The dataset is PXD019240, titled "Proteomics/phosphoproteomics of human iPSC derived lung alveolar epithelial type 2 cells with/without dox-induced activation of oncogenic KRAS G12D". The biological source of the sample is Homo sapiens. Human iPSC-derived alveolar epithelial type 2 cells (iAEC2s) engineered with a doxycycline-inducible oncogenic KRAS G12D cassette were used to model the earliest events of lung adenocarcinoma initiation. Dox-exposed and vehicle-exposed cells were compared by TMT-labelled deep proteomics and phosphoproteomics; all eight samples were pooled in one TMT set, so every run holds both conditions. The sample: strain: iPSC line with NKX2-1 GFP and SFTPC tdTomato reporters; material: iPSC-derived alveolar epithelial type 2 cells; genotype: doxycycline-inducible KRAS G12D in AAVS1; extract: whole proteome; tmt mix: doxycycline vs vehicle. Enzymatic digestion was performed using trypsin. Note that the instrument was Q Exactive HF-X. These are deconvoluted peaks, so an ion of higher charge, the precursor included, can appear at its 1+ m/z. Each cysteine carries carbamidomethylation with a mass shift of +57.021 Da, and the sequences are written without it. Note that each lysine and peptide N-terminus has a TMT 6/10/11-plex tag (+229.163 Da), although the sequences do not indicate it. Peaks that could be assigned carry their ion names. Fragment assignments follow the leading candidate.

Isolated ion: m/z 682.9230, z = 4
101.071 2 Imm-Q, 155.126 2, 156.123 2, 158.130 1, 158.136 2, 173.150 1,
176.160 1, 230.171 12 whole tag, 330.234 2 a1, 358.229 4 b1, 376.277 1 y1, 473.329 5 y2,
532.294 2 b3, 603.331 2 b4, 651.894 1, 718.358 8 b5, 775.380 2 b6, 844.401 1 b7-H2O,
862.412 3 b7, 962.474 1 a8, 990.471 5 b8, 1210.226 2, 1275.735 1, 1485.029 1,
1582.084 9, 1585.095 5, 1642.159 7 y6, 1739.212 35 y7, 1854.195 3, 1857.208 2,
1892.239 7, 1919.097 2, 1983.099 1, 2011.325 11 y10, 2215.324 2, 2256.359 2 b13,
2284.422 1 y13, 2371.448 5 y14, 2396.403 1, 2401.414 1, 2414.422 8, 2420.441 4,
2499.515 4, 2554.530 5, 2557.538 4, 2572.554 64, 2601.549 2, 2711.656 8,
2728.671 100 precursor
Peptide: QSSADGSQPPKKKPK 0.99
Mods: only the fixed ones; Formula: C107[13C]20H215N26[15N]5O33; Mass error: +0.3 ppm; Bond coverage: 11 of 14; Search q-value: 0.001; Protein match: Retinoblastoma-binding protein 5 (RBBP5, Q15291); Protein's organism: Homo sapiens; Precursor neutral mass: 2727.663 Da; Residues the ladder does not order: P10-K13